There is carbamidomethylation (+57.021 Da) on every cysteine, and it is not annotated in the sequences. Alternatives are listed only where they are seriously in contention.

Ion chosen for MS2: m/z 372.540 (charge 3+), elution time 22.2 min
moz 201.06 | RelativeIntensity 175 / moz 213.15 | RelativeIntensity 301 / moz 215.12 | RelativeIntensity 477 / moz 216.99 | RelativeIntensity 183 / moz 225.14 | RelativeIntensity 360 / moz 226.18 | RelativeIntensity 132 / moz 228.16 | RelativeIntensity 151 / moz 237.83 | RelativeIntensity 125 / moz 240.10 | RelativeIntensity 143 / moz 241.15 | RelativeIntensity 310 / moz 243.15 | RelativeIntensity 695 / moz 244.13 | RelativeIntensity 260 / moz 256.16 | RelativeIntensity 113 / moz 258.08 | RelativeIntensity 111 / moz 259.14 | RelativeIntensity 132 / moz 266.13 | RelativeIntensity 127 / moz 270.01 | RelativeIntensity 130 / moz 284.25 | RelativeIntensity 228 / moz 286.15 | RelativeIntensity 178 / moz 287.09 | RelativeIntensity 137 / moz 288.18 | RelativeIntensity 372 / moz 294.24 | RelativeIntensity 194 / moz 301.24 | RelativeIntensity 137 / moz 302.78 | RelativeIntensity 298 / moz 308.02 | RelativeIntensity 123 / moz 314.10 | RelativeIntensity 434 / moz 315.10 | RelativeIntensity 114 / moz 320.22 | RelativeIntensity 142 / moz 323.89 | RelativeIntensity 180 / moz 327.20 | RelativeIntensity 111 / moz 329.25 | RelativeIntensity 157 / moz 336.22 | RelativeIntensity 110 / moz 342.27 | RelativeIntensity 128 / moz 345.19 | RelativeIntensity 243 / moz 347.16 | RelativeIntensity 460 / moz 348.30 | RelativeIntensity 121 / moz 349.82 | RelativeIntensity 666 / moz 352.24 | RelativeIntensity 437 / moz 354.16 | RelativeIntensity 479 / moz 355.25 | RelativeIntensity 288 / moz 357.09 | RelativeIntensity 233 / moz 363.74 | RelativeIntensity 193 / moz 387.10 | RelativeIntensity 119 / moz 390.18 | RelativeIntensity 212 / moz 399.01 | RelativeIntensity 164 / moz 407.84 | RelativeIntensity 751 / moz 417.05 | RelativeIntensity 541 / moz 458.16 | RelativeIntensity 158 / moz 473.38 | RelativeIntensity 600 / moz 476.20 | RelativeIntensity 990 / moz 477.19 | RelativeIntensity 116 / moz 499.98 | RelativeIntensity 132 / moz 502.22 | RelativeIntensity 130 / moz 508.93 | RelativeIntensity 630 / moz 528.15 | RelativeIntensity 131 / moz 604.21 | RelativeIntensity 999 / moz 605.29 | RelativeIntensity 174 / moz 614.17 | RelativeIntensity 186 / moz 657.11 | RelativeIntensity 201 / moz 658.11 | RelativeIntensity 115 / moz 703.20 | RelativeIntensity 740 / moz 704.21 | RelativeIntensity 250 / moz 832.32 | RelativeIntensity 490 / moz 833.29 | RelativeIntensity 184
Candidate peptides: {"VALEVKEGDR": "99%"}
Molecular formula: C47H82N14O17
Calculated monoisotopic mass: 1114.5982 Da
Intensity explained: 42%
Bond coverage: 7 of 9
Protein: Co-chaperonin GroES (groES, P28599)
Organism: Bacillus subtilis
Neutral mass: 1114.598 Da
Assignments: y5 (604.21), y4 (476.20), y6 (703.20), y9^2 (508.93), y8^2 (473.38), y7^2 (417.05), y7 (832.32), y3 (347.16), y6^2 (352.24), y5^2 (302.78), y6 M+1 (704.21), b3 (284.25), y7 M+1 (833.29), y5 M+1 (605.29), y4-H2O (458.16), b3-H2O (266.13), y4 M+1 (477.19), a3 (256.16)

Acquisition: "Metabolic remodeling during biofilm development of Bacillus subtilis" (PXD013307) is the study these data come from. The material is from Bacillus subtilis subsp. subtilis NCIB 3610 = ATCC 6051 = DSM 10. Recorded for this sample: strain: NCIB 3610; material: pellicle biofilm cells; time: 28 h. Proteolysis was carried out with trypsin. How were the ions fragmented? By HCD. Fragment masses are of low resolution, good to about 0.5 m/z.